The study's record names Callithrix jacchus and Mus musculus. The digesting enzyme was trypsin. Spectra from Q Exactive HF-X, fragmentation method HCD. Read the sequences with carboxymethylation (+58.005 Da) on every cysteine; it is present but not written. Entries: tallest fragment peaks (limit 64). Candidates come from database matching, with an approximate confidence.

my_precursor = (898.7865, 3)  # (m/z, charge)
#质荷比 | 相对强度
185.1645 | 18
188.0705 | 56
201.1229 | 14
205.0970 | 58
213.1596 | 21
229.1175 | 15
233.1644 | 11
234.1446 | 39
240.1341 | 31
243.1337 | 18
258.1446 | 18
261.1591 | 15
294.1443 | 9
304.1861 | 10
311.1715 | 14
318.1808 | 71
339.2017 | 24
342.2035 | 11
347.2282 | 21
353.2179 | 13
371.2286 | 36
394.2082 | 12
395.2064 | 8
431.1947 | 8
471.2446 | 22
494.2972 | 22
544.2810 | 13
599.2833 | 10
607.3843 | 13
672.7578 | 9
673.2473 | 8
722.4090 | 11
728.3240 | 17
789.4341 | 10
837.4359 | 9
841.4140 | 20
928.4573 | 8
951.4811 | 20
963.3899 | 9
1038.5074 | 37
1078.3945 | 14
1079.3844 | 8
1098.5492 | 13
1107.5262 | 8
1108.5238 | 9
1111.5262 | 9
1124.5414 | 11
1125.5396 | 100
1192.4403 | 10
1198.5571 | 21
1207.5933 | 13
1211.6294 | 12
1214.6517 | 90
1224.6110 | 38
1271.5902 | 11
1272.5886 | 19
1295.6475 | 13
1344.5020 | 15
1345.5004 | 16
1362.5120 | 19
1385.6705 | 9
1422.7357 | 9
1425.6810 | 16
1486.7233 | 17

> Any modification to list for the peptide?
None.

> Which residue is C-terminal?
K (lysine).

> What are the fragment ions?
234.1446  y2
240.1341  b2-H2O
258.1446  b2
339.2017  int. PLQ
347.2282  y3
353.2179  b3-H2O
371.2286  b3
494.2972  y4
599.2833  int. PLQME
607.3843  y5
722.4090  y6
728.3240  int. PLQMEE
837.4359  y7
951.4811  y8
1038.5074  y9
1098.5492  b9
1107.5262  y10-H2O
1108.5238  y10-NH3
1125.5396  y10
1207.5933  y11-NH3
1211.6294  b10
1224.6110  y11
1295.6475  y12

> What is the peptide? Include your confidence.
EKIPLQMEELSTAVSSNDDLFISK
Assignment confidence: 99%
Other contenders: nothing close

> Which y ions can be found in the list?
y2, y3, y4, y5, y6, y7, y8, y9, y10, y11 and y12.

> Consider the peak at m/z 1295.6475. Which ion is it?
m/z 1295.6475, ion y12, the last 12 residues (AVSSNDDLFISK), charge 1+.

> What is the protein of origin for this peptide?
Reticulon (RTN4, F7ICF0, Callithrix jacchus), residues 828 to 851.

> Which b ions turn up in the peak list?
b2, b3, b9 and b10.